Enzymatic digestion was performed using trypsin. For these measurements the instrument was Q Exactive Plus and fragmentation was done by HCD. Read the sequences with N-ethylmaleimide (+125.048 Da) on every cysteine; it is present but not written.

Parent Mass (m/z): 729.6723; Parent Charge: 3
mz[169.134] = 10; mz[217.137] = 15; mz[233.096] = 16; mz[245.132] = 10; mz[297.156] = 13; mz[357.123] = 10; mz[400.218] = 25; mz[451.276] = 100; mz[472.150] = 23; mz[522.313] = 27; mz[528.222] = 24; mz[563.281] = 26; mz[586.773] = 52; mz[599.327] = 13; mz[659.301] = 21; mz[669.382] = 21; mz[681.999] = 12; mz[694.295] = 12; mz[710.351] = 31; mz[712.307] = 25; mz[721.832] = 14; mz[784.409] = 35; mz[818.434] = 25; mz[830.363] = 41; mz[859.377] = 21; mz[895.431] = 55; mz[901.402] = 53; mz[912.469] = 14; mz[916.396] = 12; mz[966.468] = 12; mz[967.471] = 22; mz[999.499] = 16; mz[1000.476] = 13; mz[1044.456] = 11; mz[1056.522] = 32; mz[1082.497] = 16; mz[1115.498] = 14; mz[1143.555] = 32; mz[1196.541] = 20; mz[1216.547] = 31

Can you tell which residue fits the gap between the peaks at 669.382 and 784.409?
Gap of 115.027 observed, consistent with residue mass 115.027 for aspartate (D).

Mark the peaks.
  297.156 int PAQ
  451.276 y4
  522.313 y5
  528.222 b4
  669.382 y6
  694.295 b6-H2O
  712.307 b6
  784.409 y7
  859.377 b7
  912.469 y8
  916.396 b8
  999.499 y9
  1044.456 b9
  1056.522 y10
  1143.555 y11

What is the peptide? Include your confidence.
M(ox)K(+8)EDPSFGQSGSQDFAPAQK(+8)
Conf.: very strong, 99%

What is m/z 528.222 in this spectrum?
The annotation at m/z 528.222 is b4, which stands for the first 4 residues (MKED), charge 1+.

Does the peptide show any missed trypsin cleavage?
None.

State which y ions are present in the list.
y4, y5, y6, y7, y8, y9, y10 and y11.

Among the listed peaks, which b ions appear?
b4, b6, b7, b8 and b9.